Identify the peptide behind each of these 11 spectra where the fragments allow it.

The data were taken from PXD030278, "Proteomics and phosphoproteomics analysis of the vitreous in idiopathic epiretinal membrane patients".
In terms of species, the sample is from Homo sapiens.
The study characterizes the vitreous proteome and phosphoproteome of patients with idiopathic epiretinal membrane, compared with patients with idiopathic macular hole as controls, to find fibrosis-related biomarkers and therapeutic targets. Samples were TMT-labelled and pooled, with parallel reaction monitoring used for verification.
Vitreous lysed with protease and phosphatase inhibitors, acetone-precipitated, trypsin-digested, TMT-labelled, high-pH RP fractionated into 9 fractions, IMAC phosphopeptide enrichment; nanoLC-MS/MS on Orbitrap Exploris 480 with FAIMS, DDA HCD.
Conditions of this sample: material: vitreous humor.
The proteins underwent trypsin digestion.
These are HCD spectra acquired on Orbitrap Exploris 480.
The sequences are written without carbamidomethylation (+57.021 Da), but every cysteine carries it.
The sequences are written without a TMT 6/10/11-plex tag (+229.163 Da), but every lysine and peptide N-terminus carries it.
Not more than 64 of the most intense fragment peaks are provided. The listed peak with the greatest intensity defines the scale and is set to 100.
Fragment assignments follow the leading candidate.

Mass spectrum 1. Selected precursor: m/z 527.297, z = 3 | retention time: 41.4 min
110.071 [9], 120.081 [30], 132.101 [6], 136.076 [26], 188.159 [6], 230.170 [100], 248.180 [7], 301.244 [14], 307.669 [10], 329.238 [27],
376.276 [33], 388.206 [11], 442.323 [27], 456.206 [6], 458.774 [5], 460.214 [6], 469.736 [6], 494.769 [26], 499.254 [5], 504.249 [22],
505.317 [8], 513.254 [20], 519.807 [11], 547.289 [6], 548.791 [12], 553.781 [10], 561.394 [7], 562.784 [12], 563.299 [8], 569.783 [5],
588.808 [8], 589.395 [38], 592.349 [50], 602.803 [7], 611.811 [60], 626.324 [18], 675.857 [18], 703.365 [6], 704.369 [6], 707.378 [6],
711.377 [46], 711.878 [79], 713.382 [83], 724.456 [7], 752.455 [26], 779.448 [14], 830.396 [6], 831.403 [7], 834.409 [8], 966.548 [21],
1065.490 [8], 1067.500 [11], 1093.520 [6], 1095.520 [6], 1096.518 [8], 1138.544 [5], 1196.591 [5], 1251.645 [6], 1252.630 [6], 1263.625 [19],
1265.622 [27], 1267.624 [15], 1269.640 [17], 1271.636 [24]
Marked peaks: 376.276 -> y1 +K | 505.317 -> y2 +E | 592.349 -> y3 +S | 569.783 -> y7++ | 1251.645 -> y8 +L | 626.324 -> y8++ | 329.238 -> b1 +V | 442.323 -> b2 +L | 589.395 -> b3 +F | 752.455 -> b4 +Y | 301.244 -> a1 | 561.394 -> a3 | 724.456 -> a4 | 120.081 -> Imm-F | 136.076 -> Imm-Y | 230.170 -> cleaved tag
Possible sequences:
1. VLFYVDSEK with a sodium ion in place of a proton (+21.982 Da) (unlocalised) (confidence 90%)

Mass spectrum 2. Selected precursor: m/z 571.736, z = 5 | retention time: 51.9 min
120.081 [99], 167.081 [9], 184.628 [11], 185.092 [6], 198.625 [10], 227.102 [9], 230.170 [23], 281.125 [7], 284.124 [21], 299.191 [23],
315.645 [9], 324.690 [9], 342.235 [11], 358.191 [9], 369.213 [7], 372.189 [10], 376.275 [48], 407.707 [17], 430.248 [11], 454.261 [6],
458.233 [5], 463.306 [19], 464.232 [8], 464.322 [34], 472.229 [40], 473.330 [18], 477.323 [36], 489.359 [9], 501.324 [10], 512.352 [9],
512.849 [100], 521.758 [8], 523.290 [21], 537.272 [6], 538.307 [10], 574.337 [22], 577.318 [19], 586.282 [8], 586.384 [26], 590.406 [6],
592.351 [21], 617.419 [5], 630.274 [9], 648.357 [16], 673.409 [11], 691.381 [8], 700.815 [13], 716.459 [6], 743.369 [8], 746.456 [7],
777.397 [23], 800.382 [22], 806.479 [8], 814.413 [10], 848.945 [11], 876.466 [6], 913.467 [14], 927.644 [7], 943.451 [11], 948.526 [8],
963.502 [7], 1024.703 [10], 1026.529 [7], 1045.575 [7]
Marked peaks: 376.275 -> y1 +K | 473.330 -> y2 +P | 927.644 -> y4 +PK | 464.322 -> y4++ | 1024.703 -> y5 +P | 512.849 -> y5++ | 342.235 -> y5+++ | 586.384 -> y6++ +F | 716.459 -> y8++ +FL | 800.382 -> b5 | 913.467 -> b6 +L | 691.381 -> int PSVFLF | 120.081 -> Imm-F | 230.170 -> cleaved tag
Possible sequences:
1. CP(+15.99)APELLGGPSVFLFPPKPK (confidence 20%)
2. CPAP(+15.99)ELLGGPSVFLFPPKPK (confidence 20%)
These differ only in where the modification sits.

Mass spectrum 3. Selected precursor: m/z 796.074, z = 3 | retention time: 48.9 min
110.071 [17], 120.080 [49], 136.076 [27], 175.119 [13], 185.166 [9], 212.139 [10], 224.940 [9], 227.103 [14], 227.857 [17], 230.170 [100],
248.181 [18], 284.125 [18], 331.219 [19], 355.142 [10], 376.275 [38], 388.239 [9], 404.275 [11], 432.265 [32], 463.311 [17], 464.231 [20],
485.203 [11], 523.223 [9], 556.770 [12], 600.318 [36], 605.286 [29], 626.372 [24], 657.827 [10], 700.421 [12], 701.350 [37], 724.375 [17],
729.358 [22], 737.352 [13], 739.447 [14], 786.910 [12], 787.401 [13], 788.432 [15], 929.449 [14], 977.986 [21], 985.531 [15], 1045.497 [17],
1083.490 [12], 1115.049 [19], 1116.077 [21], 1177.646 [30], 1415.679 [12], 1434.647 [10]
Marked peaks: 376.275 -> y1 +K | 463.311 -> y2 +S | 739.447 -> y4 +LY | 1177.646 -> y8 | 657.827 -> y9++ +D(+21.98) | 701.350 -> y10++ +S | 929.449 -> y14++ | 977.986 -> y15++ +P | 331.219 -> b1 +T | 432.265 -> b2 +T | 626.372 -> b4 +PP | 985.531 -> b7 +MLD | 404.275 -> a2 | 120.080 -> Imm-F | 136.076 -> Imm-Y | 230.170 -> cleaved tag
Possible sequences:
1. TTPPMLDSDGSFFLYSK plus a sodium ion in place of a proton (+21.982 Da), site not determined (confidence 90%)

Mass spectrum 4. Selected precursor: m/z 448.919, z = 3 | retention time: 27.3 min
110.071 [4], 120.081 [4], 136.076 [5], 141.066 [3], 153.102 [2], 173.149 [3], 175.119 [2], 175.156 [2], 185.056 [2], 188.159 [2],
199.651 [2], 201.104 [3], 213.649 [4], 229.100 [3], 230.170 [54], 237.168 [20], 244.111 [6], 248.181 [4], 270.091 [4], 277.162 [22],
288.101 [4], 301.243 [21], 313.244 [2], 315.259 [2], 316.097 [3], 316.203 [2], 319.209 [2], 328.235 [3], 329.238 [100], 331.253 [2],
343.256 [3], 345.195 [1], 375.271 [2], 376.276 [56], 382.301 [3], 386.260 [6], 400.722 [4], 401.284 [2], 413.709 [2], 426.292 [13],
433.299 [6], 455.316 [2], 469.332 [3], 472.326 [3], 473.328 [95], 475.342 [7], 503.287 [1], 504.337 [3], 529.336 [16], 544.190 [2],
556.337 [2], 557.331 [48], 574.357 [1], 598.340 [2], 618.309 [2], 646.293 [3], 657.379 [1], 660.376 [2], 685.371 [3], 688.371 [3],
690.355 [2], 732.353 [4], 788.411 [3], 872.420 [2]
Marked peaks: 376.276 -> y1 +K | 473.328 -> y2 +P | 237.168 -> y2++ | 657.379 -> y4 +S(-18.01)D | 788.411 -> y5 +M | 329.238 -> b1 +V | 426.292 -> b2 +P | 557.331 -> b3 +M | 688.371 -> b4 +M | 872.420 -> b6 +S(-18.01)D | 455.316 -> y2-H2O | 301.243 -> a1 | 529.336 -> a3 | 660.376 -> a4 | 185.056 -> int S(-18.01)D | 201.104 -> int PM-CO | 229.100 -> int PM | 316.097 -> int MS(-18.01)D | 544.190 -> int PMMS(-18.01)D | 230.170 -> cleaved tag
Possible sequences:
1. VPMMS(-18.01)DPK (confidence 45%)
2. VPMMSD(-18.01)PK (confidence 45%)
These differ only in where the modification sits.

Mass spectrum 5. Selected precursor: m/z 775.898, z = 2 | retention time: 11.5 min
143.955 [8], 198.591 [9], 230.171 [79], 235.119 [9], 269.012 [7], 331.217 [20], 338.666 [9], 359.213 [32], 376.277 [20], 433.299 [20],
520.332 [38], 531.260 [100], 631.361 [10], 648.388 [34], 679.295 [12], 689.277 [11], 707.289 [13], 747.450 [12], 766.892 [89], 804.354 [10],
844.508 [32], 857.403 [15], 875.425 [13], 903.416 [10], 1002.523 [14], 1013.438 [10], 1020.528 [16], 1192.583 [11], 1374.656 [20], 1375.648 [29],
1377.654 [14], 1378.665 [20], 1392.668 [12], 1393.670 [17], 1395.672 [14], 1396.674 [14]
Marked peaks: 376.277 -> y1 +K | 433.299 -> y2 +G | 520.332 -> y3 +S | 648.388 -> y4 +Q | 747.450 -> y5 +V | 1020.528 -> y7 +CP(+15.99) | 1192.583 -> y9 +GD | 359.213 -> b1 +E | 531.260 -> b3 +GD | 804.354 -> b5 +CP(+15.99) | 903.416 -> b6 +V | 631.361 -> y4-NH3 | 1002.523 -> y7-H2O | 1013.438 -> b7-H2O | 331.217 -> a1 | 766.892 -> precursor-H2O++ | 230.171 -> cleaved tag
Possible sequences:
1. EGDCP(+15.99)VQSGK (confidence 40%)

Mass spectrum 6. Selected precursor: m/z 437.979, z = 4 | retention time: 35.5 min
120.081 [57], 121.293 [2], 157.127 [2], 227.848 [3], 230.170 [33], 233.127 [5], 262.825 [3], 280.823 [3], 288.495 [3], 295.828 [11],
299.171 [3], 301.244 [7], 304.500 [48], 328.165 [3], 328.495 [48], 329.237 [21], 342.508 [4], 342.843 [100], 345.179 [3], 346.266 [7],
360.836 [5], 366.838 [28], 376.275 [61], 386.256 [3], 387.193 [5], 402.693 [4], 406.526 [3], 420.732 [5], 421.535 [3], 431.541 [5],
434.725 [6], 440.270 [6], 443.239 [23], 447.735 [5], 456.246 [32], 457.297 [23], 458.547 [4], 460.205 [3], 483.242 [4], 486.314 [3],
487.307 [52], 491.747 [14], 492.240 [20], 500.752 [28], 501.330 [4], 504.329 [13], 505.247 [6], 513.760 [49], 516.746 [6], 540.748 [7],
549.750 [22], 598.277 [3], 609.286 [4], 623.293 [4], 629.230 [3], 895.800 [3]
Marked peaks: no assignments
Possible sequences: not identified

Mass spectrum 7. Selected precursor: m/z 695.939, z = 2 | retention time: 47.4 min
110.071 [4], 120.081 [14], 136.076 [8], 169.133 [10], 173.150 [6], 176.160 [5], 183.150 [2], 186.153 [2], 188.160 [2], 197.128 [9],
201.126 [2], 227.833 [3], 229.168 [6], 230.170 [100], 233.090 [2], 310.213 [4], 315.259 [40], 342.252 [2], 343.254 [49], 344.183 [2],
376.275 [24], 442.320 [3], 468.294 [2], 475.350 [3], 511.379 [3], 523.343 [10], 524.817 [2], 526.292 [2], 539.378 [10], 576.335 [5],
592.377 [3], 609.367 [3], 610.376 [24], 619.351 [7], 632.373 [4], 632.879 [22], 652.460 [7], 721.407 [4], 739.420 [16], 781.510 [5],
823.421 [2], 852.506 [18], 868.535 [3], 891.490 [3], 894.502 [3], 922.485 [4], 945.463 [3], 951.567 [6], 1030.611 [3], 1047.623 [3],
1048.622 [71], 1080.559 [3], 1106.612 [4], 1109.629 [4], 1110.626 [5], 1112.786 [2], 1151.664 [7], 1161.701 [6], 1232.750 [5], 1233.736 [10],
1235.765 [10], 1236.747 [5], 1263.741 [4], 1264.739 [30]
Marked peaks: 376.275 -> y1 +K | 523.343 -> y2 +F | 610.376 -> y3 +S | 739.420 -> y4 +E | 852.506 -> y5 +L | 951.567 -> y6 +V | 1048.622 -> y7 +P | 524.817 -> y7++ | 343.254 -> b1 +L | 539.378 -> b3 +PV | 652.460 -> b4 +L | 781.510 -> b5 +E | 868.535 -> b6 +S | 721.407 -> y4-H2O | 1030.611 -> y7-H2O | 315.259 -> a1 | 511.379 -> a3 | 169.133 -> int PV-CO | 197.128 -> int PV | 310.213 -> int PVL | 120.081 -> Imm-F | 230.170 -> cleaved tag
Possible sequences:
1. LPVLESFK (confidence 99%)

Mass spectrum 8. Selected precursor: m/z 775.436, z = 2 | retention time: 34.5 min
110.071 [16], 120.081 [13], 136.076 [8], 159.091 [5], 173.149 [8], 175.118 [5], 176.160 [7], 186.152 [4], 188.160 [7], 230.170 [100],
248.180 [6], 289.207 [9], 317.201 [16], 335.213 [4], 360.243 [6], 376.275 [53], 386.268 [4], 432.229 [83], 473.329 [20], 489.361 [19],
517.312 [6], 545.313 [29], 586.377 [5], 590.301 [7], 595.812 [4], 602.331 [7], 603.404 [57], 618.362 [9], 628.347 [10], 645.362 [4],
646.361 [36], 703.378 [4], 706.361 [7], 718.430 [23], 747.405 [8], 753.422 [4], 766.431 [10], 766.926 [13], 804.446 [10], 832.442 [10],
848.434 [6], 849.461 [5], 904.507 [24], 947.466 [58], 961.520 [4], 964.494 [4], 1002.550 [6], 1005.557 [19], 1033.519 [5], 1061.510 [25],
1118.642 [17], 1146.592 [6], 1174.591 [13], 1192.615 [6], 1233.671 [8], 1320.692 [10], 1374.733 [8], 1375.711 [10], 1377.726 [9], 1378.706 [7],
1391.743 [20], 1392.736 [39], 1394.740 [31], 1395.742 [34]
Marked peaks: 376.275 -> y1 +K | 489.361 -> y2 +L | 603.404 -> y3 +N | 718.430 -> y4 +D | 904.507 -> y5 +W | 1005.557 -> y6 +T | 1118.642 -> y7 +L | 1233.671 -> y8 +D | 317.201 -> b1 +S | 432.229 -> b2 +D | 545.313 -> b3 +L | 646.361 -> b4 +T | 832.442 -> b5 +W | 947.466 -> b6 +D | 1061.510 -> b7 +N | 1174.591 -> b8 +L | 586.377 -> y3-NH3 | 628.347 -> b4-H2O | 289.207 -> a1 | 618.362 -> a4 | 804.446 -> a5 | 1033.519 -> a7 | 1146.592 -> a8 | 766.431 -> precursor-H2O++ | 766.926 -> precursor-NH3++ | 159.091 -> Imm-W | 230.170 -> cleaved tag
Possible sequences:
1. SDLTWDNLK (confidence 99%)

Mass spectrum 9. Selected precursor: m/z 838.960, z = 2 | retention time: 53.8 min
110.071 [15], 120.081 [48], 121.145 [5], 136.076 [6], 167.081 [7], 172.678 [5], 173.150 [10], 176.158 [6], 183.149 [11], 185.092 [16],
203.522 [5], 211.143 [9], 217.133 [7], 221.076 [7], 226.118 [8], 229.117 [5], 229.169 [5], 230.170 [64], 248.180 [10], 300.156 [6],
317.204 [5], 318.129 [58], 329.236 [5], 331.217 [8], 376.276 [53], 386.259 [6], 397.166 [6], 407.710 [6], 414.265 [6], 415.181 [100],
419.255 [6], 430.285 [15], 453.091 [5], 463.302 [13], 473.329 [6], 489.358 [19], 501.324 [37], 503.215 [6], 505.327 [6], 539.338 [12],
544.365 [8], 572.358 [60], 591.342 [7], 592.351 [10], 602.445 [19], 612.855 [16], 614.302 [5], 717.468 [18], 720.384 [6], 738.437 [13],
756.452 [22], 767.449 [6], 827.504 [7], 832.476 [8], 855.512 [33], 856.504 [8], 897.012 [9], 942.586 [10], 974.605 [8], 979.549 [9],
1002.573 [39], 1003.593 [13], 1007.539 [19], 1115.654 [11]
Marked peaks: 221.076 -> y2 +SD | 318.129 -> y3 +P | 415.181 -> y4 +P | 331.217 -> b1 +T | 430.285 -> b2 +V | 501.324 -> b3 +A | 572.358 -> b4 +A | 855.512 -> b7 +PSV | 1002.573 -> b8 +F | 1115.654 -> b9 +I | 738.437 -> b6-H2O | 473.329 -> a3 | 544.365 -> a4 | 167.081 -> int PS-H2O | 185.092 -> int PS | 120.081 -> Imm-F | 230.170 -> cleaved tag
Possible sequences:
1. TVAAPSVFIFPPSD (confidence 99%)

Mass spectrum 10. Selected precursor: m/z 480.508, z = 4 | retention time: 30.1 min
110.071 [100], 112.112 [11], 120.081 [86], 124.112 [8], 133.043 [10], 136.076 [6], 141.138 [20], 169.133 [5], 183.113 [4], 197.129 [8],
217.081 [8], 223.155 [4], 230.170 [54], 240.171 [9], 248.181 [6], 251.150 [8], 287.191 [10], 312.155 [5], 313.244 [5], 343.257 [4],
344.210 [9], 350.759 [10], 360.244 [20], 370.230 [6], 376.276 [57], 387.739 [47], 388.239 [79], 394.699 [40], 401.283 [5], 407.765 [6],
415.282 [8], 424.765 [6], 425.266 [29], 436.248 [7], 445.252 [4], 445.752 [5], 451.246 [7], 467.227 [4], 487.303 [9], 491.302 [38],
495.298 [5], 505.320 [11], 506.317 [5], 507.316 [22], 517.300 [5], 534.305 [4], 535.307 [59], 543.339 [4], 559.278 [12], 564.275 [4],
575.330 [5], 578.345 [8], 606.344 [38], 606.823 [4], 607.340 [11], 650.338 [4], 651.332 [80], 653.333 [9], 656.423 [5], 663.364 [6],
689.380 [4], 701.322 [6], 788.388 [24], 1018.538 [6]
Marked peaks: 376.276 -> y1 +K | 491.302 -> y2 +D | 651.332 -> y3 +C | 788.388 -> y4 +H | 394.699 -> y4++ | 451.246 -> y5++ +L | 559.278 -> y7++ +SE | 287.191 -> b1 +G | 388.239 -> b2 +T | 535.307 -> b3 +F | 606.344 -> b4 +A | 689.380 -> b5 +T(-18.01) | 1018.538 -> b8 +LSE | 370.230 -> b2-H2O | 517.300 -> b3-H2O | 360.244 -> a2 | 507.316 -> a3 | 578.345 -> a4 | 169.133 -> int T(-18.01)L-CO | 197.129 -> int T(-18.01)L | 217.081 -> int SE | 223.155 -> int LH-CO | 251.150 -> int LH | 467.227 -> int SELH | 110.071 -> Imm-H | 120.081 -> Imm-F | 133.043 -> Imm-C(cam) | 230.170 -> cleaved tag
Possible sequences:
1. GTFAT(-18.01)LSELHCDK (confidence 80%)

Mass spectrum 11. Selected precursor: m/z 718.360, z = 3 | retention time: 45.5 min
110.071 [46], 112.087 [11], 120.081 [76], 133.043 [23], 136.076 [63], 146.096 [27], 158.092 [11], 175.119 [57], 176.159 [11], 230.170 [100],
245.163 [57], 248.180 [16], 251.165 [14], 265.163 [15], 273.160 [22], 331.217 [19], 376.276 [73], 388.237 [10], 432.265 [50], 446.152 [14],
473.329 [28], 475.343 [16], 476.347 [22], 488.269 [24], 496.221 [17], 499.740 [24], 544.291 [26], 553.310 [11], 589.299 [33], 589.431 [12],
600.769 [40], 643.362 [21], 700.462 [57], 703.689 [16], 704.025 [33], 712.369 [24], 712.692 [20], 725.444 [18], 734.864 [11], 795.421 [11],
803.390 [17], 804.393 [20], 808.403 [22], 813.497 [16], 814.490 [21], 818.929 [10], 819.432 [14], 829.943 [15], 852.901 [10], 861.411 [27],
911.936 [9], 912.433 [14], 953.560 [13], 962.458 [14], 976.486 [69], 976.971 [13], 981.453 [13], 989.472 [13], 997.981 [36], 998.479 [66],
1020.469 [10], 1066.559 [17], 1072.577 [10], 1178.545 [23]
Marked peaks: 175.119 -> y1 +R | 976.486 -> y8 | 600.769 -> y10++ +SD(+21.98) | 861.411 -> y15++ | 911.936 -> y16++ +T | 331.217 -> b1 +T | 432.265 -> b2 +T | 725.444 -> b5 +PPV | 953.560 -> b7 +LD | 158.092 -> y1-NH3 | 852.901 -> y15-NH3++ | 712.692 -> precursor-NH3+++ | 112.087 -> Imm-R-NH3 | 120.081 -> Imm-F | 136.076 -> Imm-Y | 230.170 -> cleaved tag | 912.433 -> y16++ M+1
Possible sequences:
1. TTPPVLDSDGSFFLYSR, carrying a sodium ion in place of a proton (+21.982 Da) at an undetermined site (confidence 40%)